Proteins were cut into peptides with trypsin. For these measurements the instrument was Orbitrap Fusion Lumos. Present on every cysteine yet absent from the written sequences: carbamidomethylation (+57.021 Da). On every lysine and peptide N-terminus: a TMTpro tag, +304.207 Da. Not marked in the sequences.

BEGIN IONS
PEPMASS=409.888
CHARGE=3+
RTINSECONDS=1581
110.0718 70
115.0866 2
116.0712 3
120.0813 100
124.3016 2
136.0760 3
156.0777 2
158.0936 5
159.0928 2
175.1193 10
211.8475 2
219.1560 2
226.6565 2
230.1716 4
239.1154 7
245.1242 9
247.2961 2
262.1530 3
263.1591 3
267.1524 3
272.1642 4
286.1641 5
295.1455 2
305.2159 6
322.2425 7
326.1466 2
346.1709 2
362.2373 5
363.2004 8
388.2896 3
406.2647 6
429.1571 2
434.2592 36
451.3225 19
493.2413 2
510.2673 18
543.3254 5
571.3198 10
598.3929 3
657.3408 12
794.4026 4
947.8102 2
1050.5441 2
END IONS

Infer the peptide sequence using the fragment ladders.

The precursor appears at m/z 409.888 with charge 3+; its neutral mass is 1226.642 Da.

Reading the y ions from the C-terminus, with water plus a proton (19.018) as the start:
y1 175.1193: +156.1015 = R
y2 262.1530: +87.0337 = S
y3 363.2004: +101.0474 = T
y4 510.2673: +147.0669 = F
y5 657.3408: +147.0735 = F
y6 794.4026: +137.0618 = H
From the end of the y ladder to the whole peptide (MH+): 433.25 = E with the terminal +304.21

b series | from N-terminus | start H+ (1.007):
b1 434.2592: +433.2519 = E with the terminal +304.21
b2 571.3198: +137.0606 = H

The matched peptide is EHFFTSR, calculated mass 1226.637 Da.

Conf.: 99%
Interpreted peaks:
120.0813,imm(F)
110.0718,imm(H)
434.2592,b1+
510.2673,y4+
657.3408,y5+
175.1193,y1+
571.3198,b2+
245.1242,y2-NH3+
363.2004,y3+
406.2647,a1+
305.2159,cleaved tag
286.1641,b2++
158.0936,y1-NH3+
543.3254,a2+
794.4026,y6+
267.1524,int. FF-CO
262.1530,y2+
295.1455,int. FF
493.2413,y4-NH3+
346.1709,y3-NH3+